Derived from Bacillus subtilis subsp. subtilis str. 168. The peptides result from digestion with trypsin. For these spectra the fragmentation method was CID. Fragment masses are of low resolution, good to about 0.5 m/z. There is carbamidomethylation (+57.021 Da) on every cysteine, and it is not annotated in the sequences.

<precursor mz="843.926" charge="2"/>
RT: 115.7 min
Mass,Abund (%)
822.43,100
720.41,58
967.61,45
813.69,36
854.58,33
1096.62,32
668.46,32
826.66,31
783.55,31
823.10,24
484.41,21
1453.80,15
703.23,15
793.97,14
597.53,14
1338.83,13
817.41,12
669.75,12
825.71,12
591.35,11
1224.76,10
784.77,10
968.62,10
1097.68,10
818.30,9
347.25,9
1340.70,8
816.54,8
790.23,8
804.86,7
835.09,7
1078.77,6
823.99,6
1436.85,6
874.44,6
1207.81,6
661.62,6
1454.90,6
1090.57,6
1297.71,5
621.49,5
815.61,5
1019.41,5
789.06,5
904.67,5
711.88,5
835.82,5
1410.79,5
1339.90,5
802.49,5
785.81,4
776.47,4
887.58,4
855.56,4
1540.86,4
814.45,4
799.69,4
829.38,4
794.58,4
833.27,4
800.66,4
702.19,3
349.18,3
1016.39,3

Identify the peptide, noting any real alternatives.
[Carbamyl]-GFTNQEIADALHLSK
Confidence: strong, 85%

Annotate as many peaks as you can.
mz,ion
347.25,y3
484.41,y4
597.53,y5
668.46,y6
783.55,y7
854.58,y8
967.61,y9
1096.62,y10
1224.76,y11
1338.83,y12
669.75,y12(2+)
793.97,y14(2+)
349.18,b3
591.35,b5
720.41,b6
1019.41,b9
1090.57,b10
1340.70,b12
1453.80,b13
1540.86,b14
1078.77,y10-H2O
1207.81,y11-NH3
703.23,b6-NH3
815.61,b7-H2O
816.54,b7-NH3
887.58,b8-NH3
1436.85,b13-NH3
835.09,parent-H2O(2+)
855.56,y8 iso1
968.62,y9 iso1
1097.68,y10 iso1
1339.90,y12 iso1
1454.90,b13 iso1

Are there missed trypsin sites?
None.

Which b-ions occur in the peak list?
b3, b5, b6, b9, b10, b12, b13 and b14.